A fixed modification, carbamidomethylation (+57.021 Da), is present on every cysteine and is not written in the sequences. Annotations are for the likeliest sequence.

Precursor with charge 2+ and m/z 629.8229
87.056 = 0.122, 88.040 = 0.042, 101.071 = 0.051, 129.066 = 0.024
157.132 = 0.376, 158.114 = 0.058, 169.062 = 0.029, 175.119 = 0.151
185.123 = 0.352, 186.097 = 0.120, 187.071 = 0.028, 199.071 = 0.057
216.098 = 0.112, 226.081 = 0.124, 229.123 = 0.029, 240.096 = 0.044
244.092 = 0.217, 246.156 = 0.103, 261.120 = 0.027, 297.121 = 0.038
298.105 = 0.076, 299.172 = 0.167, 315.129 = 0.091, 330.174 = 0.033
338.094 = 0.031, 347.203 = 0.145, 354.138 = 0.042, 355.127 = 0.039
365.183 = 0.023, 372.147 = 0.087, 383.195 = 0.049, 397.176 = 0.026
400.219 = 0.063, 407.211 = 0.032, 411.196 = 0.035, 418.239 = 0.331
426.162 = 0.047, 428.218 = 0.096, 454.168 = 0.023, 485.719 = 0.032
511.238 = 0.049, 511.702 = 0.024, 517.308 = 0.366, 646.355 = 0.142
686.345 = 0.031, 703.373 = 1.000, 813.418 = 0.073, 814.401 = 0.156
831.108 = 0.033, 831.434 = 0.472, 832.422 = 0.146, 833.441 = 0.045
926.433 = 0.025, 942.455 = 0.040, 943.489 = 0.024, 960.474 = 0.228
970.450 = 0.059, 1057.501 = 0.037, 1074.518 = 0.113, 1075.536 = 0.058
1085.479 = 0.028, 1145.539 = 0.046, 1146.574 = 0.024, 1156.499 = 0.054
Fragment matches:
87.056 → Imm-N
101.071 → Imm-Q
157.132 → a2
169.062 → int(GE-H2O)
175.119 → y1
187.071 → int(GE)
216.098 → int(NE-CO)
226.081 → int(NE-H2O)
244.092 → int(NE)
246.156 → y2
297.121 → int(ANE-H2O)
299.172 → b3
315.129 → int(ANE)
330.174 → y3-NH3
347.203 → y3
400.219 → a4
407.211 → y8-H2O²⁺
418.239 → y4
428.218 → b4
517.308 → y5
646.355 → y6
686.345 → y7-NH3
703.373 → y7
813.418 → y8-H2O
814.401 → y8-NH3
831.434 → y8
942.455 → y9-H2O
960.474 → y9
1057.501 → y10-NH3
1074.518 → y10
1145.539 → y11
Peptide: LANEQGEVATAR (99%)
Mods: none | Explained intensity: 73% | Backbone bonds with an ion: 11 of 11 | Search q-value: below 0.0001 | From protein: L-lactate oxidase (lctO, A0A0H2ZRA5) | Protein positions: 94-105 | Taxon: Streptococcus pneumoniae | Order taken from the database: none

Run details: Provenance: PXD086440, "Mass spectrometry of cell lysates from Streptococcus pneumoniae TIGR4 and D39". The study's record names Streptococcus pneumoniae TIGR4 and Streptococcus pneumoniae D39. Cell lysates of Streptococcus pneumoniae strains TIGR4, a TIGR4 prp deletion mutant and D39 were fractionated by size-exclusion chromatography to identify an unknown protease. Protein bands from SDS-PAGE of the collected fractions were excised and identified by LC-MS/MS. Proteins were proteolysed with trypsin. Instrument used: Q Exactive HF.